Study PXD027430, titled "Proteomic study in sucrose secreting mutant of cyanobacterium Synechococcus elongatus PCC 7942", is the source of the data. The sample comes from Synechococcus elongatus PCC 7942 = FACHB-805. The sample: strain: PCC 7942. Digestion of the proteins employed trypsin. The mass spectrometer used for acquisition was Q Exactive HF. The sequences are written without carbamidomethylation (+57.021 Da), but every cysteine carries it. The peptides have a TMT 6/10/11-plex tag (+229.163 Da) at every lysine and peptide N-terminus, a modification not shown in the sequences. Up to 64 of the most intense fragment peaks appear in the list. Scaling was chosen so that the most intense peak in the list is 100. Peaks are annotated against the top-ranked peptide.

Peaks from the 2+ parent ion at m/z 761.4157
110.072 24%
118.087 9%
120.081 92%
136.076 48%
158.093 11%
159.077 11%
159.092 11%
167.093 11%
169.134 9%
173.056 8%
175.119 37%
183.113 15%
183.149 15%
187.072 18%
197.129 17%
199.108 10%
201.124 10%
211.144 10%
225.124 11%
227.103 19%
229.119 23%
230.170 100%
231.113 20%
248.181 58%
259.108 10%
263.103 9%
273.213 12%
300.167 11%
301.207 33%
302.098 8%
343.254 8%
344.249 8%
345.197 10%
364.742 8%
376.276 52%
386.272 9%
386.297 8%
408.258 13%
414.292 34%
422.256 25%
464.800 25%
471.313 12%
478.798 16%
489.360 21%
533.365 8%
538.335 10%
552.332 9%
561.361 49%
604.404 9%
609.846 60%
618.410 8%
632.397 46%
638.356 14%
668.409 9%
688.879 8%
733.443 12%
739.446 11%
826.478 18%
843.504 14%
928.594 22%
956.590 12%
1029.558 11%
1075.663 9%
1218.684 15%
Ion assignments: y1 at 118.087 | imm F at 120.081 | imm W at 159.092 | y2-H2O at 229.119 | tag ion at 230.170 | int(DGE) at 302.098 | b1 at 386.272 | b5^2+ at 422.256 | b6^2+ at 478.798 | b7^2+ at 552.332 | b8^2+ at 609.846 | b9^2+ at 638.356 | b3-NH3 at 668.409 | b4-NH3 at 739.446 | b5-NH3 at 826.478 | b5 at 843.504 | a6 at 928.594 | b6 at 956.590 | b8 at 1218.684
Matches:
#1 RLWASLFDGEV	confident, 99%
Elemental formula: C68[13C]4H109N16[15N]O19 | Theoretical neutral mass: 1520.8190 Da | Bonds covered: 7 of 10 | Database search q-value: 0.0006 | Protein match: DUF3038 domain-containing protein (Synpcc7942_2455, Q31KD4) | Location: 200-210 | Species: Synechococcus elongatus | Observed mass: 1520.817 Da | Stretches of unproven order: L2-S5